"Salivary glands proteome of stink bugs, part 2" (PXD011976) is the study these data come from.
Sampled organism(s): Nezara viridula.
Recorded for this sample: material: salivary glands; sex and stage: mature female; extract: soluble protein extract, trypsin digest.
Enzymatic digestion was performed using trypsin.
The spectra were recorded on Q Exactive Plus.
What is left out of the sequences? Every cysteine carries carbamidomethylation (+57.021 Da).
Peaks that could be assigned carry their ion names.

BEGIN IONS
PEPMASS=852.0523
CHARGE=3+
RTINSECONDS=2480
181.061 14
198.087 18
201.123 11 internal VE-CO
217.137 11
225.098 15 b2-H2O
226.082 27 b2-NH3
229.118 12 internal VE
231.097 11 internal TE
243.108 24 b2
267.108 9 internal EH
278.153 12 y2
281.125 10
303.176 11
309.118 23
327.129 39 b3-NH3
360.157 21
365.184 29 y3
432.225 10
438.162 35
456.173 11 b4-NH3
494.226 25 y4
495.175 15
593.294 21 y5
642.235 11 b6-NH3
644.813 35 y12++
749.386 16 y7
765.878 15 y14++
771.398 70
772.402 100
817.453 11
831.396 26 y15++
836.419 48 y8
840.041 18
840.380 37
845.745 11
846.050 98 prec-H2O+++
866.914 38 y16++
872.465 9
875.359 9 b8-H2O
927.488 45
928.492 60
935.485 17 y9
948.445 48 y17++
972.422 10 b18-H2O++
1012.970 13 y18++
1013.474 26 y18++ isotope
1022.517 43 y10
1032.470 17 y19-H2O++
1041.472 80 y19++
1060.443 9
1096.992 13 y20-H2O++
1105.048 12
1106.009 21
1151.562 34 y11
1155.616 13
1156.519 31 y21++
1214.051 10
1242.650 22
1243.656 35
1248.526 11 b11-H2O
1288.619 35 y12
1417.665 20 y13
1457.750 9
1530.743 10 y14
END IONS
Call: QNTEGEYAMLEHESVSGVVESMK
Estimated confidence: almost certain
Modifications: none
Precursor mass error: -0.5 ppm
Matched intensity: 59%
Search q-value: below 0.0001
Protein: Isopropylmalate dehydrogenase-like domain-containing protein (NEZAVI_LOCUS4030, A0A9P0H3V6)
Location: 171-193
Organism: Nezara viridula
Observed mass: 2553.135 Da